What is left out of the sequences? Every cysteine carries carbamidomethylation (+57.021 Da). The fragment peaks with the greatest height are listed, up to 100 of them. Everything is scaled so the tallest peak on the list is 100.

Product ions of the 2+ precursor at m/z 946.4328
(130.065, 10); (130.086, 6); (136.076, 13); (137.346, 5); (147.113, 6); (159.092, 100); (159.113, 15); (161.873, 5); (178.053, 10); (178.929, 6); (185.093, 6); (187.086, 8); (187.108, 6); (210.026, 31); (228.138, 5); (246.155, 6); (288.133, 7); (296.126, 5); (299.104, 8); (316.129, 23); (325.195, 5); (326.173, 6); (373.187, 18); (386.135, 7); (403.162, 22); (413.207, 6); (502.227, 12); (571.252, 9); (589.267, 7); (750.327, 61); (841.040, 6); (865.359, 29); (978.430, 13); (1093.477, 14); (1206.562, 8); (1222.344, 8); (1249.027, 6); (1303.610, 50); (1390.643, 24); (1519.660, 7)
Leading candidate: SVWESPIDIDPTCGGMK, probability 99%
Chemical formula: C81H126N20O28S2 | Error: +1.0 ppm | Share of listed intensity explained: 76% | Bonds covered: 10 of 16 | Source protein: Large ribosomal subunit protein uL29m (LtaPh_0402500, A0A640K7U3) | Residues: 439-455 | Taxon: Leishmania tarentolae | Order taken from the database: S1-V2, P11-M16
Ions assigned: 130.086 -> y1-NH3; 147.113 -> y1; 159.092 -> imm. W; 159.113 -> a2; 185.093 -> internal SP; 187.108 -> b2; 288.133 -> internal WE-CO; 316.129 -> internal WE; 326.173 -> internal PID; 373.187 -> b3; 403.162 -> internal WES; 413.207 -> internal SPID; 502.227 -> b4; 571.252 -> b5-H2O; 589.267 -> b5; 750.327 -> y7; 865.359 -> y8; 978.430 -> y9; 1093.477 -> y10; 1206.562 -> y11; 1303.610 -> y12; 1390.643 -> y13; 1519.660 -> y14

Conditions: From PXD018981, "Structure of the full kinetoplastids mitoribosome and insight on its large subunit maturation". The study's record names Leishmania tarentolae and Trypanosoma cruzi cruzi. Proteolytic enzyme: trypsin. The measurements used Q Exactive as the mass spectrometer and HCD for fragmentation.